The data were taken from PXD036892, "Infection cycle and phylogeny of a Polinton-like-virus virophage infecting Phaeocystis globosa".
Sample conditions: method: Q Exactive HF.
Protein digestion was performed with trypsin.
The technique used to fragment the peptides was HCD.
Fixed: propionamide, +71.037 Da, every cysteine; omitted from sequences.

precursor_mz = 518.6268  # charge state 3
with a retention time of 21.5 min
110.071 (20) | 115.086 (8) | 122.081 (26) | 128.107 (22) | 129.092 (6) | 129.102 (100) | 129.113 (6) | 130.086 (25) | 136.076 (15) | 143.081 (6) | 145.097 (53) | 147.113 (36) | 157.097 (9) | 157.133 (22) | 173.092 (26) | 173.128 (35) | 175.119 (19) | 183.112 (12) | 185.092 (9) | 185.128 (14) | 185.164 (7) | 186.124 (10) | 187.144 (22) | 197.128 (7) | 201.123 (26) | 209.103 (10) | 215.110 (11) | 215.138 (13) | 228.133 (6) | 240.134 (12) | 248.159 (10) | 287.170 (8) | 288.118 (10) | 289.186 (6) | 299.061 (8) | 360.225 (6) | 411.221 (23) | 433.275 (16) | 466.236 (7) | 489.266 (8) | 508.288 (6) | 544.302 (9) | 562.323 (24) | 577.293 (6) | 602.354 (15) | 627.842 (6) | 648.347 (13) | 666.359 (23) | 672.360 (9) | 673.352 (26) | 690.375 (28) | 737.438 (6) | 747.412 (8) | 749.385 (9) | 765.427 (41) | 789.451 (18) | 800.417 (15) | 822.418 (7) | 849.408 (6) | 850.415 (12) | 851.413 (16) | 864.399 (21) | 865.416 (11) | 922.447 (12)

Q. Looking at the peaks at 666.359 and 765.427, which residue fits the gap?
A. Peak-to-peak difference 99.068; matches valine (V), residue mass 99.068.

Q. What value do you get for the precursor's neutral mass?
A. The calculation (m/z − 1.00728) × 3 returns 1552.859 Da.

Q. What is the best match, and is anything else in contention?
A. VTVHATGVVQETGKK
Match confidence: near certain, 99%
Not ruled out: none

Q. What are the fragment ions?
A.
129.102,y1-H2O
765.427,b8
147.113,y1
173.128,a2
690.375,y6
673.352,y6-NH3
201.123,b2
130.086,y1-NH3
562.323,y5
666.359,b7
110.071,immonium H
789.451,y7
433.275,y4
648.347,b7-H2O
183.112,b2-H2O
288.118,internal ETG
672.360,y6-H2O
544.302,y5-H2O
747.412,b8-H2O
287.170,internal TGK
508.288,b5
627.842,y12^2

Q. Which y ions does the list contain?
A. y1, y4, y5, y6, y7 and y12.